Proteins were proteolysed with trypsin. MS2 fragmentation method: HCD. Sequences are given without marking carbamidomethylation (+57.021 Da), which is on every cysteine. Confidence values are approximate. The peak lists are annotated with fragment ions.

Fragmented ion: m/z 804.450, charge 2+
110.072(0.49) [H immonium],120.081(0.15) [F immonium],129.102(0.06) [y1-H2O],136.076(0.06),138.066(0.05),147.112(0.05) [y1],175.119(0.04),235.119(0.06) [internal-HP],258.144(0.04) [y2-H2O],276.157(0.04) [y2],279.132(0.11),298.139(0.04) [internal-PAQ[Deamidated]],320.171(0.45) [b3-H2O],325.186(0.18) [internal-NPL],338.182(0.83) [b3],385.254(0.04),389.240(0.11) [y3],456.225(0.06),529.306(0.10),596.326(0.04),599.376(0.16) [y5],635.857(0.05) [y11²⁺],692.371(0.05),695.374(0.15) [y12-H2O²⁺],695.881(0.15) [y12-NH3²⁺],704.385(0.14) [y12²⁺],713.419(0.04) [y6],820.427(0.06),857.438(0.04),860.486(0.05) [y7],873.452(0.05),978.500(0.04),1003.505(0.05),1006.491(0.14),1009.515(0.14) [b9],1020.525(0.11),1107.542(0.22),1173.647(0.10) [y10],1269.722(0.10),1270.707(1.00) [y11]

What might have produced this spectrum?
SLHPAQ[Deamidated]IFNPLLEK [0.90]

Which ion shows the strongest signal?
m/z 1270.707, ion y11, the last 11 residues (PAQIFNPLLEK), charge 1+.